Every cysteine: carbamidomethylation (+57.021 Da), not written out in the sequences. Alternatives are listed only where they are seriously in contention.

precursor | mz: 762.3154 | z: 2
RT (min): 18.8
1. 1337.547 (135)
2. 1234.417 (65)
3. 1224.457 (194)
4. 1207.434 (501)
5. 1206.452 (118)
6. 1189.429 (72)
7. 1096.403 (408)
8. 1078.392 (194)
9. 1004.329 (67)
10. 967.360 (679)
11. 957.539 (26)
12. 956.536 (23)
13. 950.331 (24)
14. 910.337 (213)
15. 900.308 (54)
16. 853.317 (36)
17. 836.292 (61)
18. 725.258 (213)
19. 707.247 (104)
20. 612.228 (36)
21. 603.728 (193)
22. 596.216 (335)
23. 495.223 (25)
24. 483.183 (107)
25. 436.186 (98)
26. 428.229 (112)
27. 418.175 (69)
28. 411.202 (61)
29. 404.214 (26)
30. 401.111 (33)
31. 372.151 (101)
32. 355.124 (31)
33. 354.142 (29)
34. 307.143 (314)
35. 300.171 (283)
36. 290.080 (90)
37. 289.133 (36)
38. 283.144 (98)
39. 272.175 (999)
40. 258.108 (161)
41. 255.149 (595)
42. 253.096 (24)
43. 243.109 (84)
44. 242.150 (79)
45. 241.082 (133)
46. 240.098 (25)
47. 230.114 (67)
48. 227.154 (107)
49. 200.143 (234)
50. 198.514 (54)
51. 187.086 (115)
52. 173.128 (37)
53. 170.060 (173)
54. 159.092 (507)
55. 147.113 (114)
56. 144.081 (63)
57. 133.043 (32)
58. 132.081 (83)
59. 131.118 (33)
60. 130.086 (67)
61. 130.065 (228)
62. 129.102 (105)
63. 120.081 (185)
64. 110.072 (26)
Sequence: WLQEGGQECECK (prob. 0.99)
Formula: C62H94N18O23S2
Calculated mass: 1522.6181 Da
Backbone bonds with an ion: 11 of 11
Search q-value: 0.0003
From protein: C-X-C motif chemokine 17 (CXCL17, Q6UXB2)
Protein's organism: Homo sapiens
Fragment assignments: 147.113 y1; 307.143 y2; 436.186 y3; 596.216 y4; 725.258 y5; 853.317 y6; 910.337 y7; 967.360 y8; 1096.403 y9; 1224.457 y10; 1337.547 y11; 300.171 b2; 428.229 b3; 129.102 y1-H2O; 130.086 y1-NH3; 289.133 y2-H2O; 418.175 y3-H2O; 707.247 y5-H2O; 836.292 y6-NH3; 950.331 y8-NH3; 1078.392 y9-H2O; 1206.452 y10-H2O; 1207.434 y10-NH3; 603.728 y10-H2O 2+; 411.202 b3-NH3; 272.175 a2; 230.114 QE-CO internal; 240.098 QE-H2O internal; 242.150 LQ internal; 243.109 GGQ internal; 258.108 QE internal; 290.080 EC internal; 372.151 QEGG internal; 133.043 imm. C(cam); 159.092 imm. W

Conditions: The sample was prepared from Homo sapiens. Experimental condition: material: sputum. Protease: trypsin. Instrument for these spectra: Q Exactive HF.